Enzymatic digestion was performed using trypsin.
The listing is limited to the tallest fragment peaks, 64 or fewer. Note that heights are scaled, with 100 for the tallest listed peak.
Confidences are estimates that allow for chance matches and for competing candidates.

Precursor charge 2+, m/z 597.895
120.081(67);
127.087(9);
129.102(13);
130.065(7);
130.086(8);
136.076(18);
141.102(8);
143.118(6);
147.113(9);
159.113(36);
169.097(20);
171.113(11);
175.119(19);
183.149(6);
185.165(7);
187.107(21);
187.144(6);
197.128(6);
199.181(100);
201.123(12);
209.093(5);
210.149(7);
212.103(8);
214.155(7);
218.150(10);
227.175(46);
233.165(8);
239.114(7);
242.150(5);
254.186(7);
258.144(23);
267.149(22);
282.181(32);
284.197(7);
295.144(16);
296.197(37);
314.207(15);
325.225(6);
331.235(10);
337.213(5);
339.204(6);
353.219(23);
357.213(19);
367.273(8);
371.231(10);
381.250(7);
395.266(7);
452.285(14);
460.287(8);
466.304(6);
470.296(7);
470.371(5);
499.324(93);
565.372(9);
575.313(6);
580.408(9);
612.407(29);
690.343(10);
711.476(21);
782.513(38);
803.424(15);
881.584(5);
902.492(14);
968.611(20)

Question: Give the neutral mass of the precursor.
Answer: Computed: 1193.775 Da. Method: (m/z − 1.00728) × 2.

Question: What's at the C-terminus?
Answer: K = lysine.

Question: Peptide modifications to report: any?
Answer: No.

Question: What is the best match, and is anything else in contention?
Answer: LLSVAVLPAIAK 0.99

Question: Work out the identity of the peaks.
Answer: 199.181 (a2), 499.324 (y5), 227.175 (b2), 782.513 (y8), 296.197 (b3-H2O), 159.113 (internal-SV-CO), 282.181 (internal-LPA), 612.407 (y6), 353.219 (internal-PAIA), 258.144 (internal-SVA), 711.476 (y7), 187.107 (internal-SV), 169.097 (internal-PA), 968.611 (y10), 357.213 (internal-SVAV), 314.207 (b3), 129.102 (y1-H2O), 201.123 (y2-NH3), 171.113 (internal-VA), 218.150 (y2), 331.235 (y3), 371.231 (internal-LSVA), 147.113 (y1), 565.372 (b6-H2O), 130.086 (y1-NH3), 141.102 (internal-PA-CO), 381.250 (internal-AVLP), 284.197 (internal-AVL), 395.266 (b4-H2O), 466.304 (b5-H2O), 143.118 (internal-VA-CO), 881.584 (y9)
Apparently also in the isolation window: FFVLDDTALR [z=2] - 175.119 (y1), 295.144 (b2), 460.287 (y4), 575.313 (y5), 690.343 (y6), 803.424 (y7), 902.492 (y8)